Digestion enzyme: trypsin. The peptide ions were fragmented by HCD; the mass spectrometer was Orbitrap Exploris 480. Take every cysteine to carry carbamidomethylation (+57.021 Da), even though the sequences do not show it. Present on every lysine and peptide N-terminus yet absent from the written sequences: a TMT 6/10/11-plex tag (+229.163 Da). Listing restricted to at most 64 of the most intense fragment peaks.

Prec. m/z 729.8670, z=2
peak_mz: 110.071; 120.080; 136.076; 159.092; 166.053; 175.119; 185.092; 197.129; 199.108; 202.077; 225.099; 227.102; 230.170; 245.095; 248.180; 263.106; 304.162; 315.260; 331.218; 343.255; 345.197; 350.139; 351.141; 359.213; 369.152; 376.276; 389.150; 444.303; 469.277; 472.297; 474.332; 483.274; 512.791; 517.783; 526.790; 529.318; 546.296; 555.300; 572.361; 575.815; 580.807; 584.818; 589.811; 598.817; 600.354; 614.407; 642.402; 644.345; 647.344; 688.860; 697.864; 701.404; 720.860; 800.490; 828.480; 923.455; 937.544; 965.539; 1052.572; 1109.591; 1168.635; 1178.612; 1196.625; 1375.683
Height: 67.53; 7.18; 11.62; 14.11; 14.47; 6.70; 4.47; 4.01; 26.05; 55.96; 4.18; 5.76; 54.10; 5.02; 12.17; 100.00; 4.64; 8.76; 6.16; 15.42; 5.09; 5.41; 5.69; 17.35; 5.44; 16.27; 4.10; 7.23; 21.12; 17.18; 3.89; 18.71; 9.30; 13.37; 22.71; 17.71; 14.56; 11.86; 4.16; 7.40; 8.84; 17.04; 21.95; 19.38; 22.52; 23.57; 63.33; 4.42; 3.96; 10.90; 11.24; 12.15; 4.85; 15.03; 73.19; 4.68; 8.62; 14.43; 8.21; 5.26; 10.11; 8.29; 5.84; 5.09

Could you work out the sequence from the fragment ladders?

Charge 2+ and m/z 729.8670 put the neutral mass of the precursor at 1457.719 Da.

Series: y; read from: C-terminus; start: water plus a proton (19.018):
y1 166.053: +147.035 = M(+15.99)
y2 263.106: +97.053 = P
y3 350.139: +87.033 = S
Between the last y ion and the whole peptide (MH+): 1108.59 = residues left unassigned

The b-ion series, read from the N-terminus, with a start of 1.007 (one proton):
b1 343.255: +342.248 = L/I with the terminal +229.16
b2 472.297: +129.042 = E
b3 529.318: +57.021 = G
b4 642.402: +113.084 = L/I
b5 828.480: +186.078 = W
b6 965.539: +137.059 = H
b7 1052.572: +87.033 = S
b8 1109.591: +57.019 = G
b9 1196.625: +87.034 = S
Difference between MH+ less water and the last b ion: 244.09 = a gap that fits M(+15.99) + P (order open)

Peptide matched to the spectrum: LEGIWHSGSPM(ox), computed mass 1457.718 Da. The steps do not tell L from I, so the letters chosen there are not shown by the ladders.

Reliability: confident, 99%
Fragment ions: {"imm. H": 110.071, "imm. W": 159.092, "y1+": 166.053, "int(SP)": 185.092, "y2-CH4SO+": 199.108, "int(HS)": 225.099, "intact tag": 230.170, "y2-H2O+": 245.095, "y2+": 263.106, "a1+": 315.260, "b1+": 343.255, "y3+": 350.139, "int(HSGS)": 369.152, "y4-H2O+": 389.150, "a2+": 444.303, "b2+": 472.297, "b6++": 483.274, "b7-H2O++": 517.783, "b7++": 526.790, "b3+": 529.318, "b8-H2O++": 546.296, "b8++": 555.300, "b9-H2O++": 589.811, "b9++": 598.817, "a4+": 614.407, "b4+": 642.402, "b10++": 647.344, "precursor-CH4SO++": 697.864, "precursor-H2O++": 720.860, "a5+": 800.490, "b5+": 828.480, "a6+": 937.544, "b6+": 965.539, "b7+": 1052.572, "b8+": 1109.591, "a9+": 1168.635, "b9-H2O+": 1178.612, "b9+": 1196.625}